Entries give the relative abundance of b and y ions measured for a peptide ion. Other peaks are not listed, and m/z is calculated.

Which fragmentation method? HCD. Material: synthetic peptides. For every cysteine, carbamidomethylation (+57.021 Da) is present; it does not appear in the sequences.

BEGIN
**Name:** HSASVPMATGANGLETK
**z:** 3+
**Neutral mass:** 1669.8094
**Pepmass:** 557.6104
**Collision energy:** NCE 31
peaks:
147.113	130 = y(1)
225.098	130 = b(2)
248.160	160 = y(2)
290.148	530 = b(6) 2+
296.135	60 = b(3)
377.203	70 = y(3)
383.167	110 = b(4)
391.187	100 = b(8) 2+
441.711	30 = b(9) 2+
445.733	80 = y(9) 2+
482.236	1000 = b(5)
547.309	120 = y(5)
579.289	20 = b(6)
591.272	30 = b(13) 2+
595.298	30 = y(12) 2+
661.352	260 = y(6)
710.329	430 = b(7)
732.389	180 = y(7)
781.366	150 = b(8)
789.410	560 = y(8)
882.414	30 = b(9)
890.458	460 = y(9)
961.495	270 = y(10)
1092.535	70 = y(11)
END

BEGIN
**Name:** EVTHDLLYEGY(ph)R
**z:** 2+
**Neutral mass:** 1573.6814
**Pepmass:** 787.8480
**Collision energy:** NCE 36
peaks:
175.119	440 = y(1)
229.118	180 = b(2)
348.172	140 = b(6) 2+
418.149	30 = y(2)
467.225	200 = b(4)
475.170	560 = y(3)
582.252	300 = b(5)
604.213	220 = y(4)
623.269	300 = y(9) 2+
673.792	120 = y(10) 2+
695.336	120 = b(6)
767.276	940 = y(5)
808.420	60 = b(7)
880.360	770 = y(6)
993.444	910 = y(7)
1108.471	1000 = y(8)
1245.530	180 = y(9)
1346.578	100 = y(10)
END

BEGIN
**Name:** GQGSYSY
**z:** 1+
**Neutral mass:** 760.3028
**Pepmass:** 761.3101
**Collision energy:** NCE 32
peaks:
182.081	290 = y(1)
186.087	810 = b(2)
243.109	430 = b(3)
269.113	1000 = y(2)
330.141	310 = b(4)
432.177	230 = y(3)
493.204	150 = b(5)
580.236	70 = b(6)
END

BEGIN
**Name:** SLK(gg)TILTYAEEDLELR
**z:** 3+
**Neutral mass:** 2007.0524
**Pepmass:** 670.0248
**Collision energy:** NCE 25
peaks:
175.119	130 = y(1)
201.123	130 = b(2)
222.134	20 = b(3) 2+
265.668	20 = y(4) 2+
288.203	200 = y(2)
387.703	30 = y(6) 2+
417.246	250 = y(3)
436.266	80 = b(7) 2+
443.261	130 = b(3)
452.225	80 = y(7) 2+
487.743	130 = y(8) 2+
517.798	80 = b(8) 2+
530.330	200 = y(4)
544.309	150 = b(4)
553.316	110 = b(9) 2+
569.275	270 = y(9) 2+
617.838	80 = b(10) 2+
619.799	110 = y(10) 2+
645.357	540 = y(5)
657.393	160 = b(5)
676.341	60 = y(11) 2+
682.359	20 = b(11) 2+
739.872	50 = b(12) 2+
774.399	820 = y(6)
871.525	410 = b(7)
903.442	1000 = y(7)
917.478	710 = b(15) 2+
974.479	760 = y(8)
1034.588	200 = b(8)
1105.625	120 = b(9)
1137.542	240 = y(9)
1234.668	40 = b(10)
1238.590	90 = y(10)
1478.737	20 = b(12)
END

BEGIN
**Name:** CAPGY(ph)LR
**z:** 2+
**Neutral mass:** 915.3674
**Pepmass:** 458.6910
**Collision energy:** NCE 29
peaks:
175.119	40 = y(1)
232.075	140 = b(2)
288.203	10 = y(2)
343.157	530 = y(5) 2+
531.233	20 = y(3)
588.254	120 = y(4)
685.307	1000 = y(5)
756.344	20 = y(6)
END

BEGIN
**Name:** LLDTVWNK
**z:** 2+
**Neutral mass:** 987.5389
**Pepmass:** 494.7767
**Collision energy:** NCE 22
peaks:
147.113	20 = y(1)
227.175	370 = b(2)
261.156	30 = y(2)
342.202	70 = b(3)
438.235	20 = y(7) 2+
443.250	20 = b(4)
447.235	90 = y(3)
542.318	30 = b(5)
546.303	50 = y(4)
647.351	110 = y(5)
762.378	1000 = y(6)
875.462	150 = y(7)
END

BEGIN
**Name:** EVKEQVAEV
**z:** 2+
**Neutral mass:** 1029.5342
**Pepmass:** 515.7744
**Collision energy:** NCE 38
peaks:
118.086	490 = y(1)
229.118	1000 = b(2)
247.129	70 = y(2)
318.166	20 = y(3)
357.213	50 = b(3)
457.235	30 = b(8) 2+
486.256	110 = b(4)
614.314	280 = b(5)
713.383	120 = b(6)
784.420	40 = b(7)
802.430	50 = y(7)
END